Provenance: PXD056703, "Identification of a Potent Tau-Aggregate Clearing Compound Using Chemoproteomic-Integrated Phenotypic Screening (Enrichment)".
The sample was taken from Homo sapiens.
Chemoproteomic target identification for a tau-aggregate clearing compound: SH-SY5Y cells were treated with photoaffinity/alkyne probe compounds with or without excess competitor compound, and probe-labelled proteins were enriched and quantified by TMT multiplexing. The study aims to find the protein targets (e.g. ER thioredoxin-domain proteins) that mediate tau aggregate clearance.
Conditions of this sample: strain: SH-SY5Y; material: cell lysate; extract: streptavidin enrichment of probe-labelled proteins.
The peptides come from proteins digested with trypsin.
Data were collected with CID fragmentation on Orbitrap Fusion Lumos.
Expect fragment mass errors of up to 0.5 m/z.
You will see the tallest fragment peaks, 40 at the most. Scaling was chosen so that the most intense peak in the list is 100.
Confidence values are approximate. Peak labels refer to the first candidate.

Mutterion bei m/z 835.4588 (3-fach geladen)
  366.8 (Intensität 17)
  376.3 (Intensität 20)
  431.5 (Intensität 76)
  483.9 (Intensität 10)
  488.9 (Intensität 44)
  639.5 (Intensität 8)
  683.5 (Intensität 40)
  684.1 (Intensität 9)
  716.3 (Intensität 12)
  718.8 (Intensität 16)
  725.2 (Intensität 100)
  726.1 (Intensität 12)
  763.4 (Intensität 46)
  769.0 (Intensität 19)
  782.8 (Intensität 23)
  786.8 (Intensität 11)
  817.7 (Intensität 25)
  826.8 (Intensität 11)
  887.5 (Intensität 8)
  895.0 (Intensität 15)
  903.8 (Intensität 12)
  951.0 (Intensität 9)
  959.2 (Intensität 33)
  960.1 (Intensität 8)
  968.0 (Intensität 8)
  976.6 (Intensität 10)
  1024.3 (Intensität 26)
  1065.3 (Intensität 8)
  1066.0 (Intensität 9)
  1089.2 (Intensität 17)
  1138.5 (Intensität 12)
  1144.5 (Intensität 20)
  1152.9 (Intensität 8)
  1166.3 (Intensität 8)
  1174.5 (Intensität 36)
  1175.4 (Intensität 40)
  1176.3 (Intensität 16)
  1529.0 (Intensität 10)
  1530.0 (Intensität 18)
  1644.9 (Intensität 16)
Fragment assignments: 366.8 is y4++, 376.3 is y1, 431.5 is y5++, 483.9 is y8+++, 488.9 is y6++, 639.5 is y12-H2O+++, 683.5 is y13+++, 716.3 is y8-H2O++ or y8-NH3++, 725.2 is y8++, 769.0 is y15+++, 782.8 is y9++, 903.8 is y11++, 968.0 is y12++, 976.6 is y6, 1024.3 is y13++, 1065.3 is b16++, 1152.9 is y15++, 1529.0 is b11
Peptide: SIQEIQELDK(tmt)DDESLRK(tmt)
Probability: 99%
Lower-ranked matches: none
Modifications: a TMT 6/10/11-plex tag on K10 and a TMT 6/10/11-plex tag on K17
Theoretical neutral mass: 2503.3535 Da
Mass error: +0.4 ppm
Matched intensity: 53%
Cleavages seen: 10 of 16
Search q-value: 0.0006
Precursor neutral mass: 2503.355 Da
Residues the ladder does not order: S1-I2, Q3-E4, E7-L8, K10-D11, S14-R16